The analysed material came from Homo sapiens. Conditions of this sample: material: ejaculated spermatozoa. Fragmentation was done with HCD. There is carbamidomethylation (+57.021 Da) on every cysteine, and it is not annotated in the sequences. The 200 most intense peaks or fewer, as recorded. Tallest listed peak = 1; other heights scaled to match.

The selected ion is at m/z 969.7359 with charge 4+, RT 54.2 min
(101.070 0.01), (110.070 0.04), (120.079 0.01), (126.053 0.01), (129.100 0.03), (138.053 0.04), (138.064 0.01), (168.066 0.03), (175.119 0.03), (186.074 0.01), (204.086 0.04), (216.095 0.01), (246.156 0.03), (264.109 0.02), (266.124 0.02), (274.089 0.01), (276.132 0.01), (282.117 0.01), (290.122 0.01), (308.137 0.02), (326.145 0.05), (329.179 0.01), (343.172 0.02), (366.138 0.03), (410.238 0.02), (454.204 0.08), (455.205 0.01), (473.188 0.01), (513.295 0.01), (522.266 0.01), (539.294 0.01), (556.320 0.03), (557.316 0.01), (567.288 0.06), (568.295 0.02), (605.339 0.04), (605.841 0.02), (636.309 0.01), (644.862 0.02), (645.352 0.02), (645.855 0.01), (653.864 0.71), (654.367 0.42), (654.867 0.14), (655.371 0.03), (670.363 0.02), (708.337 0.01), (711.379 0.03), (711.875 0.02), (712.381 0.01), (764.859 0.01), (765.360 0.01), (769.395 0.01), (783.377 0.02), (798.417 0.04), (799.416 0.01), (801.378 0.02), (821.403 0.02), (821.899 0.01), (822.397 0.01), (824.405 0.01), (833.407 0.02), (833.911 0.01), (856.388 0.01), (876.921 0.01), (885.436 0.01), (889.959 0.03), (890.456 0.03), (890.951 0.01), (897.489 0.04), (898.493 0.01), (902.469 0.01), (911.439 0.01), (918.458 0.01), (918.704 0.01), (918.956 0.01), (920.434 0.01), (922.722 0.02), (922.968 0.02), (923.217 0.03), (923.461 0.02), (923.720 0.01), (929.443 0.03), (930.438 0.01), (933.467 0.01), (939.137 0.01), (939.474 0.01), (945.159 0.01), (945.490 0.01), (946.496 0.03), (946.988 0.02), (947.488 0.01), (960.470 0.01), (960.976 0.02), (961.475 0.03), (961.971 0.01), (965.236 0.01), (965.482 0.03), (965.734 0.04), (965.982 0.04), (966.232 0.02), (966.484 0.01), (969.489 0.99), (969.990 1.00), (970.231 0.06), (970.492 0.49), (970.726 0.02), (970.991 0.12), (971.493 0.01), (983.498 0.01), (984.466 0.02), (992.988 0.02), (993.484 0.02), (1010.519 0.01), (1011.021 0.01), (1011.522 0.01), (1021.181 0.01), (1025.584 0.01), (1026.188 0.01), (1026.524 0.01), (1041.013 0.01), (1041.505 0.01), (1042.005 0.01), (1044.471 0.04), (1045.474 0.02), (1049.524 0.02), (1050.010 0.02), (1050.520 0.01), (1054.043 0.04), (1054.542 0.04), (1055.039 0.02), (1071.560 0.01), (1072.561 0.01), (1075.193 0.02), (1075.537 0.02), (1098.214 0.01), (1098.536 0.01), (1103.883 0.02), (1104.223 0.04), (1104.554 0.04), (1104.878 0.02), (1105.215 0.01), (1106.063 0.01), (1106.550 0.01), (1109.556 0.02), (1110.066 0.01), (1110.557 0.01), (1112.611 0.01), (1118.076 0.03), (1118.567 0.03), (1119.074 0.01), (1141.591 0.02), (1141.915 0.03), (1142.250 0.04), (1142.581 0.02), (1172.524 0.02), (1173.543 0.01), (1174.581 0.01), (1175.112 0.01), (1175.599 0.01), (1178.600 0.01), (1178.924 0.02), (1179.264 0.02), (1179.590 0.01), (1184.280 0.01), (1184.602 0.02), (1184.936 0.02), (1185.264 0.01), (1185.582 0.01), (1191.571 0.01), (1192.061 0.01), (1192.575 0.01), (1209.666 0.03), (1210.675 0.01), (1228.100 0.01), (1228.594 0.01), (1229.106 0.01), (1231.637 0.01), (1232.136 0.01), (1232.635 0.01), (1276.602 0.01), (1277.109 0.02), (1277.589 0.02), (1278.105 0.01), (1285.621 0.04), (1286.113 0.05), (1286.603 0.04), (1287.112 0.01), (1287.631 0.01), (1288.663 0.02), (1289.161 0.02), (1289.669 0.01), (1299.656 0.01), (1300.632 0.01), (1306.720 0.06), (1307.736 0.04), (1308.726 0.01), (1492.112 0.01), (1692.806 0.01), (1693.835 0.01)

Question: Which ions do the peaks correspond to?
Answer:
175.119  y1
556.320  y5
670.363  y6
798.417  y7
897.489  y8
1025.584  y9
513.295  y9^2
1112.611  y10
1209.666  y11
605.339  y11^2
1306.720  y12
653.864  y12^2
711.379  y13^2
833.407  y15^2
889.959  y16^2
946.496  y17^2
1010.519  y18^2
1054.043  y19^2
1118.076  y20^2
1231.637  y22^2
1288.663  y23^2
1103.883  y29^3
1141.591  y30^3
1184.280  y31^3
922.722  y32^4
326.145  b3
454.204  b4
567.288  b5
801.378  b7
929.443  b8
1044.471  b9
1172.524  b10
1300.632  b11
764.859  b13^2
821.403  b14^2
885.436  b15^2
992.988  b17^2
1049.524  b18^2
1106.063  b19^2
1228.100  b21^2
1285.621  b22^2
539.294  y5-NH3
644.862  y12-H2O^2
645.352  y12-NH3^2
824.405  y15-H2O^2
1109.556  y20-NH3^2
308.137  b3-H2O
636.309  b6-H2O
783.377  b7-H2O
911.439  b8-H2O
876.921  b15-NH3^2
920.434  b16-NH3^2
984.466  b17-NH3^2
1041.013  b18-NH3^2
1276.602  b22-H2O^2
1277.109  b22-NH3^2
965.236  precursor-H2O^4
965.482  precursor-NH3^4
266.124  int. HQ
276.132  int. FQ
329.179  int. QLS
410.238  int. PPSK
473.188  int. LEDD
101.070  Imm-Q
110.070  Imm-H
120.079  Imm-F
455.205  b4 13C
568.295  b5 13C
605.841  y11^2 13C
645.855  y12-NH3^2 13C
654.367  y12^2 13C
654.867  y12^2 13C2
655.371  y12^2 13C3
711.875  y13^2 13C
712.381  y13^2 13C2
765.360  b13^2 13C
799.416  y7 13C
821.899  b14^2 13C
822.397  b14^2 13C2
833.911  y15^2 13C
890.456  y16^2 13C
890.951  y16^2 13C2
898.493  y8 13C
922.968  y32^4 13C
923.217  y32^4 13C2
923.461  y32^4 13C3
965.734  precursor-NH3^4 13C
965.982  precursor-NH3^4 13C2
966.232  precursor-NH3^4 13C3
993.484  b17^2 13C
1011.021  y18^2 13C
1011.522  y18^2 13C2
1045.474  b9 13C
1054.542  y19^2 13C
1055.039  y19^2 13C2
1104.223  y29^3 13C
1104.554  y29^3 13C2
1110.066  y20-NH3^2 13C
1210.675  y11 13C
1228.594  b21^2 13C
1229.106  b21^2 13C2
1232.136  y22^2 13C
1232.635  y22^2 13C2
1286.113  b22^2 13C
1289.161  y23^2 13C
1289.669  y23^2 13C2

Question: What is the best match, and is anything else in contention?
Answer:
1. STHQLSFQDQKNNLQSQILEDDPPSKVQNPQGVR - 0.99